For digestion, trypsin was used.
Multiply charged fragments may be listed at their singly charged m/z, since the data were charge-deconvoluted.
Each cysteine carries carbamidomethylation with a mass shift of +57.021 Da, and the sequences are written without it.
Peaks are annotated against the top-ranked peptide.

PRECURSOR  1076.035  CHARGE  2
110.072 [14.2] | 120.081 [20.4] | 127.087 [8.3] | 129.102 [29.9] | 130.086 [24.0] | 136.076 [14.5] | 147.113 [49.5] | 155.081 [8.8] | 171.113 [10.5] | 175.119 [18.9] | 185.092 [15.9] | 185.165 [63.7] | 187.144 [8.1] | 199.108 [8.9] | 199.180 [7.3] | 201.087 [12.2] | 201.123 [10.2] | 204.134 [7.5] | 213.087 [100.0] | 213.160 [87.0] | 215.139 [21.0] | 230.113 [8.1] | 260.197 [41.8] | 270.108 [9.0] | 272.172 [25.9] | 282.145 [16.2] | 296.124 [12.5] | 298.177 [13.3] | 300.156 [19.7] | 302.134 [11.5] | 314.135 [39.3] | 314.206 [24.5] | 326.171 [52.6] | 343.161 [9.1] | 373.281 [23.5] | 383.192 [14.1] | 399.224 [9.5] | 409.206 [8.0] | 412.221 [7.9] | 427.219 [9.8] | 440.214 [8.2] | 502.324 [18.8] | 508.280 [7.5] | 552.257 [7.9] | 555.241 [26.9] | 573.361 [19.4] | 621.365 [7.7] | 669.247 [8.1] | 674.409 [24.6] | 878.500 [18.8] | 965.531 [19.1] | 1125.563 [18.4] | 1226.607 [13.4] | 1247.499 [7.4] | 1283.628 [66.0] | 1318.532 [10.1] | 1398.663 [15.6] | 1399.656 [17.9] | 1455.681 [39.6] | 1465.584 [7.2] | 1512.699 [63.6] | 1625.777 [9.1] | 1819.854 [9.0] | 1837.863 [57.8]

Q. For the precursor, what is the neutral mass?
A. It is 2150.055 Da, since (m/z − 1.00728) × 2 gives that value.

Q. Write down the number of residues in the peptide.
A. Residues: 21.

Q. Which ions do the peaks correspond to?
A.
213.087	int PD
213.160	b2
1283.628	y12
185.165	a2
1512.699	y15
1837.863	y18
326.171	int PDL
147.113	y1
260.197	y2
1455.681	y14
314.135	int TPD
129.102	y1-H2O
555.241	int PDLGGN(deam)
674.409	y6
314.206	b3
130.086	y1-NH3
373.281	y3
215.139	int LT
120.081	imm. F
573.361	y5
965.531	y9
878.500	y8
502.324	y4
1125.563	y10
1399.656	y13 13C
185.092	int PD-CO
1398.663	y13
383.192	int PDLG
1226.607	y11
296.124	int TPD-H2O
201.087	int AE
302.134	int TAE
171.113	int LG
427.219	int LTPD
1625.777	y16
343.161	int DLGG
1819.854	y18-H2O
199.108	int TP
440.214	int PDLGG
187.144	int LT-CO
621.365	b6-H2O
508.280	b5-H2O

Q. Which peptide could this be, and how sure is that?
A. VLTPDLGGN(deam)GTCSGFTAEIIK (99%)